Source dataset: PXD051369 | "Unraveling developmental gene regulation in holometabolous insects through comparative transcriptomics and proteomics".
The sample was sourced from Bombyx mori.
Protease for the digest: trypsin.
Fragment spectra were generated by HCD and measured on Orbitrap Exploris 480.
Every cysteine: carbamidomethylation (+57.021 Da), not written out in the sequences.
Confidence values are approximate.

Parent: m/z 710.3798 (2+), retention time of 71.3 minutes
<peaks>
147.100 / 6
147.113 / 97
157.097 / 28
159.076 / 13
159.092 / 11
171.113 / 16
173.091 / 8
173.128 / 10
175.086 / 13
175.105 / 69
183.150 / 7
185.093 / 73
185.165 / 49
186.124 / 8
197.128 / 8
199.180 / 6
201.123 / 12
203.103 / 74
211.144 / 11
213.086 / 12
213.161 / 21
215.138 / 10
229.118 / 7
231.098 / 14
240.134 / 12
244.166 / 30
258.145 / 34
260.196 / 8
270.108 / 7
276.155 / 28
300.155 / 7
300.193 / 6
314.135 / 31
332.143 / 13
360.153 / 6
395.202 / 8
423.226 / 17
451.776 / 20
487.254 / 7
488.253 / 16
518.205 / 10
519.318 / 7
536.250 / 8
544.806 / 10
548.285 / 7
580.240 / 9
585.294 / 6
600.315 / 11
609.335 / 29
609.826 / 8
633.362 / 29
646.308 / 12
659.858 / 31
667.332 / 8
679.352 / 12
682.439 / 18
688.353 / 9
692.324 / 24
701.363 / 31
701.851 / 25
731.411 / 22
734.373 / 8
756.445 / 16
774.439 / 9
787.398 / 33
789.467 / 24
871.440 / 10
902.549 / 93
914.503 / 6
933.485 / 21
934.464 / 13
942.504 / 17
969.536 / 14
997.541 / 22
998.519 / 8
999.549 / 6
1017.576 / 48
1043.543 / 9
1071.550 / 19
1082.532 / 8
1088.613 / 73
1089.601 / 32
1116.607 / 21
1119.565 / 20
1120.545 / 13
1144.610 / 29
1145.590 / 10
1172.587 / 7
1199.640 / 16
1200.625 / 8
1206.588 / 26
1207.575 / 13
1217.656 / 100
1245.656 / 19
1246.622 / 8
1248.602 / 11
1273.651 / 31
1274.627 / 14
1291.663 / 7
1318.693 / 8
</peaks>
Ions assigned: y1 +K at 147.113, y2 +E at 276.155, y3 +F at 423.226, y5 +PL at 633.362, y6 +R at 789.467, y7 +L at 902.549, y7++ at 451.776, y8 +D at 1017.576, y9 +A at 1088.613, y9++ at 544.806, y10 +E at 1217.656, y10++ at 609.335, y11 +T at 1318.693, y11++ at 659.858, b2 +TT at 203.103, b3 +E at 332.143, b5 +AD at 518.205, b7 +LR at 787.398, b9 +PL at 997.541, b10 +F at 1144.610, b11 +E at 1273.651, y2-H2O at 258.145, y8-H2O at 999.549, y10-H2O at 1199.640, y10-NH3 at 1200.625, y10-H2O++ at 600.315, b2-H2O at 185.093, b3-H2O at 314.135, a2 at 175.105, a9 at 969.536, a10 at 1116.607, a11 at 1245.656, prec-H2O++ at 701.363, prec-NH3++ at 701.851, internal PL-CO at 183.150, internal DL-CO at 201.123, internal PL at 211.144, internal TE-H2O at 213.086, internal DL at 229.118, internal TE at 231.098, internal ADL at 300.155, internal PLFE at 487.254
Peptide: TTEADLRPLFEK (prob. 99%)
Elemental formula: C63H102N16O21
Calculated monoisotopic mass: 1418.7405 Da
Intensity explained: 62%
Backbone bonds with an ion: 10 of 11
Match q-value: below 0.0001
Observed mass: 1418.745 Da